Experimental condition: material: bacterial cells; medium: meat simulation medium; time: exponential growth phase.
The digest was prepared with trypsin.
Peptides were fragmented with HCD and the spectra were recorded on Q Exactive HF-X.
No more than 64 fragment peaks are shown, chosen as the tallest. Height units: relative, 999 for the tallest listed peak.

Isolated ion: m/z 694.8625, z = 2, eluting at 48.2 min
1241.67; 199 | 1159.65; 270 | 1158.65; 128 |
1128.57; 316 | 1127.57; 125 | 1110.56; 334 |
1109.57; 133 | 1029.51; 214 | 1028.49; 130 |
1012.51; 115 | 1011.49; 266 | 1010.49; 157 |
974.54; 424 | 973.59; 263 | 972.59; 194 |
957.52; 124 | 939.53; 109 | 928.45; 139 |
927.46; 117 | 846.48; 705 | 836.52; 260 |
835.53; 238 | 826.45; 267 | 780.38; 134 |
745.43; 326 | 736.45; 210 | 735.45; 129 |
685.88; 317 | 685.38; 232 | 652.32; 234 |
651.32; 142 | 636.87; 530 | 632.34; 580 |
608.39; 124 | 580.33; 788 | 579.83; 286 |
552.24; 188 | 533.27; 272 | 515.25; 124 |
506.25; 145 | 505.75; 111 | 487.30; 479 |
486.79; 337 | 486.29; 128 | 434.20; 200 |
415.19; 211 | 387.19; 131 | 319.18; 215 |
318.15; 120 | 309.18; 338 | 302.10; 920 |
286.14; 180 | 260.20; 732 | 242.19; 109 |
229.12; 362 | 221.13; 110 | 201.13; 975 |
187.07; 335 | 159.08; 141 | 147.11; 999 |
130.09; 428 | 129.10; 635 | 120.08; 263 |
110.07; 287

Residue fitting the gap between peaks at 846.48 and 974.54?
Observed difference: 128.06. Matching residue: glutamine (Q). Residue mass: 128.06.

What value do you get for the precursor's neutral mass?
The calculation (m/z − 1.00728) × 2 returns 1387.710 Da.

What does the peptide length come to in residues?
Peptide length = 13 residues.

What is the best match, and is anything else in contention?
{"DADLQTIVVDSGR": "99%"}

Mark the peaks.
159.08 is a(2), 187.07 is b(2), 302.10 is b(3), 319.18 is y(3), 387.19 is a(4), 415.19 is b(4), 434.20 is y(4), 533.27 is y(5), 632.34 is y(6), 745.43 is y(7), 846.48 is y(8), 974.54 is y(9)
Probable second peptide in the scan: DIGEHVQFTVLK [z=2] - 147.11 is y(1), 229.12 is b(2), 260.20 is y(2), 286.14 is b(3), 552.24 is b(5), 651.32 is b(6), 735.45 is y(6)